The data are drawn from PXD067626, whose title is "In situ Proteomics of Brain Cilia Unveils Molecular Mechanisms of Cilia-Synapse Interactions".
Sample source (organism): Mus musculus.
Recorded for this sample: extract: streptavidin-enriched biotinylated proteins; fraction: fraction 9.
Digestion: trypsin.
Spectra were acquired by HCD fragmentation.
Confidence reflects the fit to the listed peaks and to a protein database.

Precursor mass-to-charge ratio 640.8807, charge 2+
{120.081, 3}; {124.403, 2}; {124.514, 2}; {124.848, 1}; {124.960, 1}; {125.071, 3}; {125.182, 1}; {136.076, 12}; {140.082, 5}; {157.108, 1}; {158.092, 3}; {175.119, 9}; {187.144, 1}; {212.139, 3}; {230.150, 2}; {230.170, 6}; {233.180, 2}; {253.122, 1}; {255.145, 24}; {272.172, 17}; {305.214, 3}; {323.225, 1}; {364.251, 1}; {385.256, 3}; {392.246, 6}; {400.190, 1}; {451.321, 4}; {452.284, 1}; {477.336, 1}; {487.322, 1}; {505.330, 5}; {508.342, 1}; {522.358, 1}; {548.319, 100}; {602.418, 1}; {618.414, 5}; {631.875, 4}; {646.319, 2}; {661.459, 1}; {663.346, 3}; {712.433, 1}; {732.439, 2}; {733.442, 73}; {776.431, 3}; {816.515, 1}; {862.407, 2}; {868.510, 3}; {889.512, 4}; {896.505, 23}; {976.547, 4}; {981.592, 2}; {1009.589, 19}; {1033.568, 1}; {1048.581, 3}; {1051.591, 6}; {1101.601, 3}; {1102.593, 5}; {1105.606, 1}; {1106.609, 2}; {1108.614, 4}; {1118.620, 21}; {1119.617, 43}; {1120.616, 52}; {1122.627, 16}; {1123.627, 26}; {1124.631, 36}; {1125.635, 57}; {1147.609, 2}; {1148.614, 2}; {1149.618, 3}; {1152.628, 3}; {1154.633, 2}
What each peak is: 175.12 y1, 272.17 y2, 385.26 y3, 548.32 y4, 663.35 y5, 776.43 y6, 889.51 y7, 392.25 b1, 505.33 b2, 618.41 b3, 733.44 b4, 896.51 b5, 1009.59 b6, 157.11 y1-H2O, 158.09 y1-NH3, 255.15 y2-NH3, 646.32 y5-NH3, 487.32 b2-H2O, 364.25 a1, 477.34 a2, 868.51 a5, 981.59 a6, 631.88 precursor-H2O^2+, 136.08 Imm-Y, 305.21 tag ion
Peptide call: [TMTpro]-SLLDYLPR
Reliability: very high, 99%
Modifications: a TMTpro tag on the N-terminus
Formula: C53[13C]7H98N12[15N]2O16
Theoretical neutral mass: 1279.7461 Da
Organism: Mus musculus